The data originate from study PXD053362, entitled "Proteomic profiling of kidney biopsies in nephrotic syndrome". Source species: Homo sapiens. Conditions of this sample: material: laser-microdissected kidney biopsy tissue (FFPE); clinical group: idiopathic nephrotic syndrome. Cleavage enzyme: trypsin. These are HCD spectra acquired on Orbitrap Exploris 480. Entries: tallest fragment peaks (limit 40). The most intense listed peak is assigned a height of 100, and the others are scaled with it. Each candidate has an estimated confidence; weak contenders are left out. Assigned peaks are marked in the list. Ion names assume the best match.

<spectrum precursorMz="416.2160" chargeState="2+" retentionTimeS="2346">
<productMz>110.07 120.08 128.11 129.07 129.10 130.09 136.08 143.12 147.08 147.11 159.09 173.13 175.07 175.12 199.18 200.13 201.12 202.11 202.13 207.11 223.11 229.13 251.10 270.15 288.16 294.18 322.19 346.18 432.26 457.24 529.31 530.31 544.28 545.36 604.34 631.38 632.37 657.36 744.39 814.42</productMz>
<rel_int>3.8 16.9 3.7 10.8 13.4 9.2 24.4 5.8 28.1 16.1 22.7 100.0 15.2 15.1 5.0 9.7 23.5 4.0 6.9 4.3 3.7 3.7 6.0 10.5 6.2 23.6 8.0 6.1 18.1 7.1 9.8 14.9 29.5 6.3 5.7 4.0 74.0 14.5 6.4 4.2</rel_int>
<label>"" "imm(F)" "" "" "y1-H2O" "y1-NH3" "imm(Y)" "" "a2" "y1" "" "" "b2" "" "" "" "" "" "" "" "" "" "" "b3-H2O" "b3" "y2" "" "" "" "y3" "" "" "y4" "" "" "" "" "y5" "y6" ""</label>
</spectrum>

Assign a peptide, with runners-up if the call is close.
SSLSYFK
Probability correct: 99%

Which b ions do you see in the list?
b2 and b3.